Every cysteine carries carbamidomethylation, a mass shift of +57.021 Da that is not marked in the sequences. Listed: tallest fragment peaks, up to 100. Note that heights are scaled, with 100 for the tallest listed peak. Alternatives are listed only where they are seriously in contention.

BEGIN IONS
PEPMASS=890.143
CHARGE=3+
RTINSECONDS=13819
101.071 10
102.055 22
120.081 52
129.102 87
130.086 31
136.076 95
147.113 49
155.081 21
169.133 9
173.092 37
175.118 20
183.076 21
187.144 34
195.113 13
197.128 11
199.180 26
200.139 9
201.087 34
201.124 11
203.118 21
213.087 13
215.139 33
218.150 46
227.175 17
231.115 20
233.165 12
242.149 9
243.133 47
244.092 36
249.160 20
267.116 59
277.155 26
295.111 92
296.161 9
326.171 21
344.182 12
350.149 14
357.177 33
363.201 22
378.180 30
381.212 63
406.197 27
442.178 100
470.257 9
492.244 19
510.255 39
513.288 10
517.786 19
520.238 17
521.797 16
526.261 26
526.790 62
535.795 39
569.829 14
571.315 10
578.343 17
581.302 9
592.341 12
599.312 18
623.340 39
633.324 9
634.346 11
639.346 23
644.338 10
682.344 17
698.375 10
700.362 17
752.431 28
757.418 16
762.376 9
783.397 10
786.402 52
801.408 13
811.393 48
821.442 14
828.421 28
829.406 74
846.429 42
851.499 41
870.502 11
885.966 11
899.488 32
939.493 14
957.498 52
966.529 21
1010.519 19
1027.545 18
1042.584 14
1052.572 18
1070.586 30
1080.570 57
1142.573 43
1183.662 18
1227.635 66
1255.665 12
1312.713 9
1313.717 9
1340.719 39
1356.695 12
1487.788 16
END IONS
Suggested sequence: EALERTEKLLETIDQLYLEYAK
P(correct): 0.99
Other candidates: nothing close
Modified residues: none
Chemical formula: C120H194N28O40
Calculated monoisotopic mass: 2667.4007 Da
Residues the ladder does not order: E1-A2, L3-R5
Matched peaks: 101.071 = imm. Q, 102.055 = a1, 129.102 = y1-H2O, 130.086 = y1-NH3, 136.076 = imm. Y, 147.113 = y1, 173.092 = a2, 183.076 = b2-H2O, 187.144 = int. TI-CO, 197.128 = int. TI-H2O, 199.180 = int. LL-CO, 200.139 = y2-H2O, 201.087 = b2, 201.124 = y2-NH3, 215.139 = int. TI, 218.150 = y2, 227.175 = int. LL, 242.149 = int. QL, 243.133 = int. LE, 244.092 = int. DQ, 249.160 = int. LY-CO, 277.155 = int. LY, 296.161 = b3-H2O, 326.171 = int. LET-H2O, 344.182 = int. LET, 357.177 = int. IDQ, 363.201 = y3-H2O, 381.212 = y3, 406.197 = b7-H2O^2, 470.257 = int. IDQL, 492.244 = y4-H2O, 510.255 = y4, 520.238 = int. DQLY, 526.790 = b9-H2O^2, 535.795 = b9^2, 581.302 = b5-H2O, 592.341 = b10^2, 599.312 = b5, 623.340 = y5, 698.375 = b12-H2O^2, 700.362 = b6, 786.402 = y6, 801.408 = a7, 811.393 = b7-H2O, 821.442 = b14^2, 829.406 = b7, 899.488 = y7, 939.493 = b8-H2O, 957.498 = b8, 1010.519 = y8-NH3, 1027.545 = y8, 1042.584 = a9, 1052.572 = b9-H2O, 1070.586 = b9, 1142.573 = y9, 1183.662 = b10, 1255.665 = y10, 1312.713 = b11, 1313.717 = b11 13C, 1356.695 = y11

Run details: Organism: Homo sapiens. Sample conditions: material: primary fibroblasts; treatment: untreated control; extract: nuclear protein fraction; method: LC-MS/MS Q Exactive, data-dependent, label-free. Peptides were generated by digestion with trypsin. Fragmentation = HCD.